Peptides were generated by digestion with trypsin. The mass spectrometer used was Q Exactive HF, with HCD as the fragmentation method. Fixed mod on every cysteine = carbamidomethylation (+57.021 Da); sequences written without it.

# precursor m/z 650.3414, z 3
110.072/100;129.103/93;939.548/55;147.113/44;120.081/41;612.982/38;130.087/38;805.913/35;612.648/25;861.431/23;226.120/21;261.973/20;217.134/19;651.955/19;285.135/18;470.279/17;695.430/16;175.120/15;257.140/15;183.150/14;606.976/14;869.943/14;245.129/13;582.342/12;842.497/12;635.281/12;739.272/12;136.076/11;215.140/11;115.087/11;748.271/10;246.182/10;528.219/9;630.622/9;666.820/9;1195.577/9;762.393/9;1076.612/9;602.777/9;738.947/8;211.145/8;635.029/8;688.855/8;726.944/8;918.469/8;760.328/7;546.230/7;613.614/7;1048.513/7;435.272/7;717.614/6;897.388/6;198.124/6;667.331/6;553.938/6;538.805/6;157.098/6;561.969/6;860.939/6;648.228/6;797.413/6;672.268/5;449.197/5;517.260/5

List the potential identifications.
  LPQSFNADHPFLFFIR - confident, 99%

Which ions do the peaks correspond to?
110.072: immonium H
939.548: y7
120.081: immonium F
612.982: y15^3+i
805.913: y13^2
612.648: y15^3
861.431: y14-NH3^2
470.279: y7^2
695.430: y5
175.120: y1
183.150: a2
869.943: y14^2
582.342: y4
842.497: y6
762.393: y12^2
1076.612: y8
211.145: b2
688.855: y11^2
918.469: y15^2
435.272: y3
538.805: y8^2
860.939: y14-H2O^2